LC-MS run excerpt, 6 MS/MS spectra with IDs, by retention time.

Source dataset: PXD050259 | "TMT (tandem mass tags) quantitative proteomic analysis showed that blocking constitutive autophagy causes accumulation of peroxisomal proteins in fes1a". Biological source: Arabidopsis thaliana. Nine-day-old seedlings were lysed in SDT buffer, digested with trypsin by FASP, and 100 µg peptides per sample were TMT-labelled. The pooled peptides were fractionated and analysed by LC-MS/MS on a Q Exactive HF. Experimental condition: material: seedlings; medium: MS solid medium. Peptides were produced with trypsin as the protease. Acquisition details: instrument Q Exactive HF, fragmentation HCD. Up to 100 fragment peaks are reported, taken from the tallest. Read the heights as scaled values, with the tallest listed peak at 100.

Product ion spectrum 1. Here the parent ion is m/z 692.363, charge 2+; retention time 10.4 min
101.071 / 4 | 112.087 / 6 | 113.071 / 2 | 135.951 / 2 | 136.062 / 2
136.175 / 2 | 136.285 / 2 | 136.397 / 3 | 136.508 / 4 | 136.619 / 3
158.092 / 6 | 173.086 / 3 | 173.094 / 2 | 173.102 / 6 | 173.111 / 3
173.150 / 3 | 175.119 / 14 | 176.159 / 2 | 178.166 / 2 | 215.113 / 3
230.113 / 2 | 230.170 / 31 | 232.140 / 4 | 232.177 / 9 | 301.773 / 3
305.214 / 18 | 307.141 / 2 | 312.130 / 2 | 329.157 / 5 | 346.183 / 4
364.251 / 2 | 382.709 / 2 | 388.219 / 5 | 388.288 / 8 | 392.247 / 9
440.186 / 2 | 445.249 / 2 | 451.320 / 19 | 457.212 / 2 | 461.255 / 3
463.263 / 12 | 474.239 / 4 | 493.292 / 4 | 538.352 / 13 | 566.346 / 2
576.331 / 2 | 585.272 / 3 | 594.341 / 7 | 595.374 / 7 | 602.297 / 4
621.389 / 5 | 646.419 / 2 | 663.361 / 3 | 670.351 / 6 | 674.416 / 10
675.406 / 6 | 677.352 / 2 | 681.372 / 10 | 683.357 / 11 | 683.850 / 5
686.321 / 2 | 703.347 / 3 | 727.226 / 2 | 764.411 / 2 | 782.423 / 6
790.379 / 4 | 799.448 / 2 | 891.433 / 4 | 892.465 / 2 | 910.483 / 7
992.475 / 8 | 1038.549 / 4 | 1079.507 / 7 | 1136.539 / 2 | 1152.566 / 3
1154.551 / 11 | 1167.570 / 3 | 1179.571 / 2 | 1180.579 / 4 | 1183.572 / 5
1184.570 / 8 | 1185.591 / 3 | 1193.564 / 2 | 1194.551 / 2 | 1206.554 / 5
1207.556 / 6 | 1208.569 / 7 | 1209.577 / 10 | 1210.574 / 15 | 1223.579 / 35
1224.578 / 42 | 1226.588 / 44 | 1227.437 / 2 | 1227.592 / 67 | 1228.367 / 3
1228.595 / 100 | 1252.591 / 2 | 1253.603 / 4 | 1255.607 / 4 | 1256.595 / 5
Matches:
* [TMTpro]-STTSTQQNGR [99%]
Modifications: a TMTpro tag on the N-terminus
Elemental formula: C48[13C]7H95N17[15N]2O22
Monoisotopic mass: 1382.7075 Da
Observed mass: 1382.711 Da
Residues the ladder does not order: none
Fragment assignments: [(175.119, "y1"), (232.140, "y2"), (346.183, "y3"), (474.239, "y4"), (602.297, "y5"), (703.347, "y6"), (790.379, "y7"), (891.433, "y8"), (992.475, "y9"), (392.247, "b1"), (493.292, "b2"), (594.341, "b3"), (681.372, "b4"), (782.423, "b5"), (910.483, "b6"), (1038.549, "b7"), (1152.566, "b8"), (158.092, "y1-NH3"), (215.113, "y2-NH3"), (329.157, "y3-NH3"), (457.212, "y4-NH3"), (585.272, "y5-NH3"), (686.321, "y6-NH3"), (576.331, "b3-H2O"), (663.361, "b4-H2O"), (764.411, "b5-H2O"), (892.465, "b6-H2O"), (364.251, "a1"), (566.346, "a3"), (683.357, "parent-H2O^2"), (683.850, "parent-NH3^2"), (101.071, "imm Q"), (112.087, "imm R-NH3"), (305.214, "intact tag")]

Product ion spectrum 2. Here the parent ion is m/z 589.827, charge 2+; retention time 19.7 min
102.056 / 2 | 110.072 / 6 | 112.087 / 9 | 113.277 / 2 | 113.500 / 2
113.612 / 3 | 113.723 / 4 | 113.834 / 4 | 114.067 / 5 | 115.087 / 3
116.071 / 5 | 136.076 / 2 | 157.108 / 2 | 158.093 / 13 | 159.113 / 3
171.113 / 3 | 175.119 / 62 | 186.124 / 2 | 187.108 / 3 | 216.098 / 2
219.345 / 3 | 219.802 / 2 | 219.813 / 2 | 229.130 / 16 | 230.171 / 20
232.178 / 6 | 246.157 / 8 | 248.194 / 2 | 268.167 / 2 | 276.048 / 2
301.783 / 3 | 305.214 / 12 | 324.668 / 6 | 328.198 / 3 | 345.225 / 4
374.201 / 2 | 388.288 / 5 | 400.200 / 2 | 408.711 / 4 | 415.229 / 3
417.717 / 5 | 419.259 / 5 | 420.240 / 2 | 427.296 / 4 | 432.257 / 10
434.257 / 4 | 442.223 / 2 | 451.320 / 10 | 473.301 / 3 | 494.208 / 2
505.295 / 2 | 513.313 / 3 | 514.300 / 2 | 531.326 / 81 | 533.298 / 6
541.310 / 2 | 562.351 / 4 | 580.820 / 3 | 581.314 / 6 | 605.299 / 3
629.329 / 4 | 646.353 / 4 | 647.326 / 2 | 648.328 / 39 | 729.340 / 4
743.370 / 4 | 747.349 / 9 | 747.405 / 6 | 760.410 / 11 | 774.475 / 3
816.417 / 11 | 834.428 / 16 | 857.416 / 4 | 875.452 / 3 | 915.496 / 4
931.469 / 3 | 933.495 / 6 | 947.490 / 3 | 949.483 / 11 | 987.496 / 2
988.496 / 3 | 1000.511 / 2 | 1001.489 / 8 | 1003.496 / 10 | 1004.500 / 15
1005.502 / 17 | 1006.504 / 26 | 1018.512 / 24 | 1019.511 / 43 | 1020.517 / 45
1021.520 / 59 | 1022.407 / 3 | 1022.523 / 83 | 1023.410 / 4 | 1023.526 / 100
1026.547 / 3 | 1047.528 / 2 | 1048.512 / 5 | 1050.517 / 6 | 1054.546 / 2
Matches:
* [TMTpro]-NNDVSVAR [99%]
Modifications: a TMTpro tag on the N-terminus
Elemental formula: C42[13C]7H84N14[15N]2O17
Monoisotopic mass: 1177.6376 Da
Observed mass: 1177.639 Da
Residues the ladder does not order: none
Fragment assignments: [(175.119, "y1"), (246.157, "y2"), (345.225, "y3"), (432.257, "y4"), (531.326, "y5"), (646.353, "y6"), (419.259, "b1"), (533.298, "b2"), (648.328, "b3"), (834.428, "b5"), (933.495, "b6"), (157.108, "y1-H2O"), (158.093, "y1-NH3"), (229.130, "y2-NH3"), (328.198, "y3-NH3"), (415.229, "y4-NH3"), (513.313, "y5-H2O"), (514.300, "y5-NH3"), (629.329, "y6-NH3"), (743.370, "y7-NH3"), (816.417, "b5-H2O"), (580.820, "parent-H2O^2"), (581.314, "parent-NH3^2"), (112.087, "imm R-NH3"), (305.214, "intact tag")]

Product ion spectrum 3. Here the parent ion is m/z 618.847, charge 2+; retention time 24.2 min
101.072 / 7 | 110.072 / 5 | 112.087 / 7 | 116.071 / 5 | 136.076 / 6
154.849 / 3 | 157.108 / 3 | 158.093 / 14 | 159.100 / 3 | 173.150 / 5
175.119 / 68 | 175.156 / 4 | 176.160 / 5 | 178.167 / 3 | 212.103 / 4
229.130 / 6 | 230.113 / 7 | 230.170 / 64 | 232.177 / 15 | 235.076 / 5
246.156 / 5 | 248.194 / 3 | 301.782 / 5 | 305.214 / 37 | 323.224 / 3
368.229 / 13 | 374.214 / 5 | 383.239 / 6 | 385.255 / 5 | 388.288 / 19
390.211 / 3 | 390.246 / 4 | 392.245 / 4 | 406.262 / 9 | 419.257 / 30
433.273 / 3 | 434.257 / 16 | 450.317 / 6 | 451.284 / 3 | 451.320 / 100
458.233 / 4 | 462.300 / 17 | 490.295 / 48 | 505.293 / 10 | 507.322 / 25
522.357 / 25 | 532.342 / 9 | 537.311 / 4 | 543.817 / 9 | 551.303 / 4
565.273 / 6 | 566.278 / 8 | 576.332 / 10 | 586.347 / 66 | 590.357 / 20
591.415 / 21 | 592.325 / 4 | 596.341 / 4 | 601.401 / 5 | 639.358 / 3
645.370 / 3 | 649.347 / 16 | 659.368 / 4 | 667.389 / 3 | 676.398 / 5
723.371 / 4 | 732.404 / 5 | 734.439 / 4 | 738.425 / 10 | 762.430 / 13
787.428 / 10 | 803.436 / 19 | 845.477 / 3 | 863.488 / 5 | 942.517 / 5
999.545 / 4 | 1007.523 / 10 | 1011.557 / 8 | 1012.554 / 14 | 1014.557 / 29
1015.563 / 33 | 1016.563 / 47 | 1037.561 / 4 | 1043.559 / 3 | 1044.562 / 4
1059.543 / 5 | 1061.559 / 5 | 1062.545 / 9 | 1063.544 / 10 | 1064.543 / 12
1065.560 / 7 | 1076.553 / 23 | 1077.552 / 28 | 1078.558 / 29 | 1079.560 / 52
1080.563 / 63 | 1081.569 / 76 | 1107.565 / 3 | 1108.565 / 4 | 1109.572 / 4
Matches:
* [TMTpro]-EASGITQAR [90%]
Modifications: a TMTpro tag on the N-terminus
Elemental formula: C45[13C]7H90N14[15N]2O18
Monoisotopic mass: 1235.6795 Da
Observed mass: 1235.679 Da
Residues the ladder does not order: none
Fragment assignments: [(175.119, "y1"), (246.156, "y2"), (374.214, "y3"), (645.370, "y6"), (732.404, "y7"), (803.436, "y8"), (434.257, "b1"), (505.293, "b2"), (592.325, "b3"), (649.347, "b4"), (762.430, "b5"), (863.488, "b6"), (157.108, "y1-H2O"), (158.093, "y1-NH3"), (229.130, "y2-NH3"), (458.233, "y4-NH3"), (845.477, "b6-H2O"), (1044.562, "b8-H2O"), (406.262, "a1"), (734.439, "a5"), (101.072, "imm Q"), (112.087, "imm R-NH3"), (305.214, "intact tag")]

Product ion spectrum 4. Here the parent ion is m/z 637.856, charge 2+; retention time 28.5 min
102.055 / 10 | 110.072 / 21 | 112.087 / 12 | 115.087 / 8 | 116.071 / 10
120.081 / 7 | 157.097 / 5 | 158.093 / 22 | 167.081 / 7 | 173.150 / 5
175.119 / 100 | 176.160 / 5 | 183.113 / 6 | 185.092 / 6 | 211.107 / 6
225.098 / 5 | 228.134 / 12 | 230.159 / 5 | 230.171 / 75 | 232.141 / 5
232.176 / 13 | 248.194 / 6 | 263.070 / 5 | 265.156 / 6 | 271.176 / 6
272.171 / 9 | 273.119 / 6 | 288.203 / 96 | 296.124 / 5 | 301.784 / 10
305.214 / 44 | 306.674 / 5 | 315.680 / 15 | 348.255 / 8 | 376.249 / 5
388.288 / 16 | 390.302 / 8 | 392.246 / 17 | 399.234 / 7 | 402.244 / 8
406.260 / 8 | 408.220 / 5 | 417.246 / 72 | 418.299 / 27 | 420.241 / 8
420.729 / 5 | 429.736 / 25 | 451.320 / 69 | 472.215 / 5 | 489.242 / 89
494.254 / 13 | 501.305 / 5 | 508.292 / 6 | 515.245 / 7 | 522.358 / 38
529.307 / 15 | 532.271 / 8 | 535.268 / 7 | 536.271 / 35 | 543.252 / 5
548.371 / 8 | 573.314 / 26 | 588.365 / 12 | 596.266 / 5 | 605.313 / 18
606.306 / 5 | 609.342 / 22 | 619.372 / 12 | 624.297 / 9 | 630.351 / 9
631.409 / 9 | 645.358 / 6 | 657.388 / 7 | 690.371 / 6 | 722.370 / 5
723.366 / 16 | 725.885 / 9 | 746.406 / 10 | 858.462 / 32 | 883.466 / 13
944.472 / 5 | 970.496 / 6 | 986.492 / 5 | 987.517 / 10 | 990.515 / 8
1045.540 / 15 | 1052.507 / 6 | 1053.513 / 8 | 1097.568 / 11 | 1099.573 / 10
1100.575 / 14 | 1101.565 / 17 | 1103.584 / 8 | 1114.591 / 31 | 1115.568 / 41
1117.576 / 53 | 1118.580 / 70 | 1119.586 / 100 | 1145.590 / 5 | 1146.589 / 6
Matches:
* [TMTpro]-SHTIDEIR [99%]
Modifications: a TMTpro tag on the N-terminus
Elemental formula: C48[13C]7H92N14[15N]2O18
Monoisotopic mass: 1273.6951 Da
Observed mass: 1273.697 Da
Residues the ladder does not order: none
Fragment assignments: [(175.119, "y1"), (288.203, "y2"), (417.246, "y3"), (532.271, "y4"), (645.358, "y5"), (746.406, "y6"), (883.466, "y7"), (392.246, "b1"), (529.307, "b2"), (630.351, "b3"), (858.462, "b5"), (429.736, "b5^2"), (987.517, "b6"), (494.254, "b6^2"), (1100.575, "b7"), (158.093, "y1-NH3"), (271.176, "y2-NH3"), (399.234, "y3-H2O"), (515.245, "y4-NH3"), (420.729, "b5-H2O^2"), (501.305, "a2"), (102.055, "imm E"), (110.072, "imm H"), (112.087, "imm R-NH3"), (305.214, "intact tag")]

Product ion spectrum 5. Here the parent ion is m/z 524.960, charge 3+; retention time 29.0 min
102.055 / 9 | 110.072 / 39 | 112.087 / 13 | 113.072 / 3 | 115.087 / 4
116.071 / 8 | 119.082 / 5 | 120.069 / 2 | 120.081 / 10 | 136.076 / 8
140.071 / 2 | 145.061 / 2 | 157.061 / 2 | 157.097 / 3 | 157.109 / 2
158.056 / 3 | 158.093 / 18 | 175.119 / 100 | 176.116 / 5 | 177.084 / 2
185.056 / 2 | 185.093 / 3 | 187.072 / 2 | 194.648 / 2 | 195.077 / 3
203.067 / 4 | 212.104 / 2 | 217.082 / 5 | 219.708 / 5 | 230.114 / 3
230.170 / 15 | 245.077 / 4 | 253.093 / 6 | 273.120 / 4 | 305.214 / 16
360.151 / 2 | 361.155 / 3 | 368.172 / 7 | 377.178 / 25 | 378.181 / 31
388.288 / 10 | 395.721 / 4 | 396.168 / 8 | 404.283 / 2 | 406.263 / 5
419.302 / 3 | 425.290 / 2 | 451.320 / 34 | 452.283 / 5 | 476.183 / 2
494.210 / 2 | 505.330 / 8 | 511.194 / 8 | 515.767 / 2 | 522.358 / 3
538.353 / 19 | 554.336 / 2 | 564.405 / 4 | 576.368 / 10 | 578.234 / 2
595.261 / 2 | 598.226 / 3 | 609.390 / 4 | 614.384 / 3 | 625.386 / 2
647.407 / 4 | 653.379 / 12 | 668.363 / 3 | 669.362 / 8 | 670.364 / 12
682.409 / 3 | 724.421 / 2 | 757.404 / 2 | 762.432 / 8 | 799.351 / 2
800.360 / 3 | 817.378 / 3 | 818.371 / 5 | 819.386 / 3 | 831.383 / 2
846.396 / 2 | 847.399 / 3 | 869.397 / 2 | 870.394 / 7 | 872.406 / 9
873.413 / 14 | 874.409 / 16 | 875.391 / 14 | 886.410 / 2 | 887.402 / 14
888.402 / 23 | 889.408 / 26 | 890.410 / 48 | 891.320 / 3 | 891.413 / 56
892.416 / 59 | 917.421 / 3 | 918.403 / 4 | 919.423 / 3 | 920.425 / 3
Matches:
* [TMTpro]-TVAADEGSSK[TMTpro] [90%]
Modifications: a TMTpro tag on the N-terminus and a TMTpro tag on K10
Elemental formula: C54[13C]14H115N13[15N]4O24
Monoisotopic mass: 1571.8652 Da
Observed mass: 1571.858 Da
Residues the ladder does not order: none
Fragment assignments: [(451.320, "y1"), (538.353, "y2"), (625.386, "y3"), (682.409, "y4"), (406.263, "b1"), (505.330, "b2"), (576.368, "b3"), (647.407, "b4"), (762.432, "b5"), (102.055, "imm E"), (305.214, "intact tag")]

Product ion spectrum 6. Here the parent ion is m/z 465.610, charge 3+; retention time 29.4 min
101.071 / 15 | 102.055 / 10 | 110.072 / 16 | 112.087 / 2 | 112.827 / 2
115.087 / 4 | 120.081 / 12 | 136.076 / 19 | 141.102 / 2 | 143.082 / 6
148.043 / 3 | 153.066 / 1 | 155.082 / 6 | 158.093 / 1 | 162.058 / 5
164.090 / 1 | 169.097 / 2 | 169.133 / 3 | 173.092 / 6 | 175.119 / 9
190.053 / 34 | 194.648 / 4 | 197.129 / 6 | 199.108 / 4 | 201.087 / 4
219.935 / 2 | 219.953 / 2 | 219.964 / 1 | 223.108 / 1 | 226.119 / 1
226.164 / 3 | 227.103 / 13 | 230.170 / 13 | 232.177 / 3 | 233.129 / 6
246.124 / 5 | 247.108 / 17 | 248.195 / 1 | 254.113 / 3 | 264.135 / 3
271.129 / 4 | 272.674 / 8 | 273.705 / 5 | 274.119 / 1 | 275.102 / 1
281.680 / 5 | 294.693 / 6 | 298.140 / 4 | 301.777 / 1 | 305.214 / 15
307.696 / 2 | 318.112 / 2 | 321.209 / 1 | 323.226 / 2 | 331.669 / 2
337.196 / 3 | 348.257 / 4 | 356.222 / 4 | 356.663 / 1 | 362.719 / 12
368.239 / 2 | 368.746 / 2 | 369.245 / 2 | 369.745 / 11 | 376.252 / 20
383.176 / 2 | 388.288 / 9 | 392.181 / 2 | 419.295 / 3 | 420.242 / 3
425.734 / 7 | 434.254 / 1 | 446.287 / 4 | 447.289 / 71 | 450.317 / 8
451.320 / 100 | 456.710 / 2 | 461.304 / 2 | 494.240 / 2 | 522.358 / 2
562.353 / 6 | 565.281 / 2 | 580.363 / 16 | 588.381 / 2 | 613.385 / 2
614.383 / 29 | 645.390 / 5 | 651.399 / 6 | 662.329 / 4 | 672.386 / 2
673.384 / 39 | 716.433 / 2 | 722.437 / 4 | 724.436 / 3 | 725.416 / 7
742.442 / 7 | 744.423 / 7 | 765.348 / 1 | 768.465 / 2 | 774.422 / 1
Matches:
* [TMTpro]-AAPEAAEK[TMTpro] [99%]
Modifications: a TMTpro tag on the N-terminus and a TMTpro tag on K8
Elemental formula: C49[13C]14H105N11[15N]4O19
Monoisotopic mass: 1393.8062 Da
Observed mass: 1393.808 Da
Residues the ladder does not order: P3-E4
Fragment assignments: [(451.320, "y1"), (226.164, "y1^2"), (580.363, "y2"), (651.399, "y3"), (722.437, "y4"), (376.252, "b1"), (447.289, "b2"), (673.384, "b4"), (744.423, "b5"), (562.353, "y2-H2O"), (281.680, "y2-H2O^2"), (348.257, "a1"), (419.295, "a2"), (645.390, "a4"), (298.140, "int. APE"), (102.055, "imm E"), (305.214, "intact tag")]